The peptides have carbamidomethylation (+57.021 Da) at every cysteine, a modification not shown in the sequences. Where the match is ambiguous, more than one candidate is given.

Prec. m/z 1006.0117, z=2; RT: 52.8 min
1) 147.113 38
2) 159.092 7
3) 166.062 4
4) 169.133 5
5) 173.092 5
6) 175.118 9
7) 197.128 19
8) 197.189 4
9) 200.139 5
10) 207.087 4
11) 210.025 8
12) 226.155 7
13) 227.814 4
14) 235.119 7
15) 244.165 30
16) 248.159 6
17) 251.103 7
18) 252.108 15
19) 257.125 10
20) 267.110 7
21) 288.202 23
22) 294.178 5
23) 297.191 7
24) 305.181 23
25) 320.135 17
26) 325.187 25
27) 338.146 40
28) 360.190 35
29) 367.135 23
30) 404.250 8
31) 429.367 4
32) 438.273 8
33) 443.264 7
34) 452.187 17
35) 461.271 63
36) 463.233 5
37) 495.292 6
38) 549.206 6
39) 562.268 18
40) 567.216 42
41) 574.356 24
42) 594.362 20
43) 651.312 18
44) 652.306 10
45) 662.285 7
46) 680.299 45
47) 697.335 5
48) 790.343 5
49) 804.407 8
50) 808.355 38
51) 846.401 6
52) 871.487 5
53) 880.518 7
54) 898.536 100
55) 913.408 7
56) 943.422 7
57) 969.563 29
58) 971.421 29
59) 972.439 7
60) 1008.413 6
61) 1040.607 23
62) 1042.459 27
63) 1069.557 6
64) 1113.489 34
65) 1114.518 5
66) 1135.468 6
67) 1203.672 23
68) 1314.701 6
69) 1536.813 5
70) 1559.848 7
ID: AEHNDLQYAAPGGLIGVGTK (99%)
Modifications: none
Share of listed intensity explained: 70%
Cleavages seen: 14 of 19
Observed mass: 2010.009 Da
Order not shown by the fragments: A1-H3, P11-L14
Peak annotations: y10 898.536, y5 461.271, b6 680.299, b5 567.216, b3 338.146, y1 147.113, b7 808.355, b10 1113.489, b8 971.421, y11 969.563, b9 1042.459, int(PGGL) 325.187, y6 574.356, y3 305.181, y13 1203.672, int(HND) 367.135, y12 1040.607, b3-18 320.135, b4 452.187, int(HN) 252.108, a6 652.306, y4 404.250, int(PGGLI) 438.273, y10-18 880.518, y16 1559.848, b6-18 662.285, y5-18 443.264, a8 943.422, int(EH) 267.110, y2 248.159, int(PGGLIG) 495.292, b5-18 549.206, y14-17 1314.701, b7-18 790.343, a2 173.092

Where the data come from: Biological source: Homo sapiens. Recorded for this sample: clinical group: rheumatoid arthritis; material: CD4+ T cells; method: LC-MS/MS Q Exactive. How were the ions fragmented? By HCD.